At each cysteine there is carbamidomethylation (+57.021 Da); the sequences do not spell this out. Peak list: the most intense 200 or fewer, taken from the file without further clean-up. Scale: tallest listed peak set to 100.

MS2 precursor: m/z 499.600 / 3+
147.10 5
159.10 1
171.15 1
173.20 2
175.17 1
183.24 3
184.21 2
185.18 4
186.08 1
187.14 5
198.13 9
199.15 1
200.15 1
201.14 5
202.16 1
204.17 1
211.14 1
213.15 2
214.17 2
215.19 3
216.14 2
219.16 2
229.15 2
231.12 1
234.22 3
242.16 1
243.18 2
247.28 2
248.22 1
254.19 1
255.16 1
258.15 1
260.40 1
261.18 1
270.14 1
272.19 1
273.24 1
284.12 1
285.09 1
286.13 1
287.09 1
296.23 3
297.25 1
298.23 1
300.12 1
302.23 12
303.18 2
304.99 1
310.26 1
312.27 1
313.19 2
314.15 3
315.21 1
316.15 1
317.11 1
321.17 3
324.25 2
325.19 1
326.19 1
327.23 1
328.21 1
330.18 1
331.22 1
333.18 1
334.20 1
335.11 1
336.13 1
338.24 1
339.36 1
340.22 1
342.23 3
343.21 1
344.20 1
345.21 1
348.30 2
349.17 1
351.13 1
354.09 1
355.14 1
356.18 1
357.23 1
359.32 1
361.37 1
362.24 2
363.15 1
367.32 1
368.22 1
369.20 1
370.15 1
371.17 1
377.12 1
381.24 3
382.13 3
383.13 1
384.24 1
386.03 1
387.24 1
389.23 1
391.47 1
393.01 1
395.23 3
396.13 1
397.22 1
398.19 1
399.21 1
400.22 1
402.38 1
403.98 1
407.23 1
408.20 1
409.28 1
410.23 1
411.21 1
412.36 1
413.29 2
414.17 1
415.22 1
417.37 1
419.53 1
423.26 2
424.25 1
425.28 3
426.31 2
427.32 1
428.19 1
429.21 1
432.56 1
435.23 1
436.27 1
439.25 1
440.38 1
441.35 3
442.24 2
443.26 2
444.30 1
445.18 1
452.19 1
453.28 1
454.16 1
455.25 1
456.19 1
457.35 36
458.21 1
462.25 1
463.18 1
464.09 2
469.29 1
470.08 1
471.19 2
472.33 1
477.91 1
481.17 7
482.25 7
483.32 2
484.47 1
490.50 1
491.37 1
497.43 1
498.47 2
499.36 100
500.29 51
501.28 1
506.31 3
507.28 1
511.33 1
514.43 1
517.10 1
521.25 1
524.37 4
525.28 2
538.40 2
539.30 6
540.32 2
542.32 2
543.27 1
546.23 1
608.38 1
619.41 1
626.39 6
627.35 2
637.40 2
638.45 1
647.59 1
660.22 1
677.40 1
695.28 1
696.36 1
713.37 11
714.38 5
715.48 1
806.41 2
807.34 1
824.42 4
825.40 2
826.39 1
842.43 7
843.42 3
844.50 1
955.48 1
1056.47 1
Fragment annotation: y1 147.10; y2 234.22; y3 381.24; y4 482.25; y5 539.30; y6 626.39; y7 713.37; y8 842.43; y9 955.48; b2 229.15; b3 342.23; b4 441.35; b5 542.32; y8-18 824.42; b5-18 524.37; a2 201.14; y4 isotope 483.32; b5-18 isotope 525.28; y5 isotope 540.32; b5 isotope 543.27; y6 isotope 627.35; y7 isotope 714.38; y8 isotope 843.42
Top hit: EVLVTIESSGTFSK
Posterior probability: 0.99
Cleavages seen: 12 of 13; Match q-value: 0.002; Stretches of unproven order: E1-V2

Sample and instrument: Conditions of this sample: material: plasma extracellular vesicles. Digestion was done with trypsin. Note that the data were acquired on Orbitrap Fusion Lumos with HCD fragmentation. Fragments were measured at unit resolution, so match them within 0.5 m/z.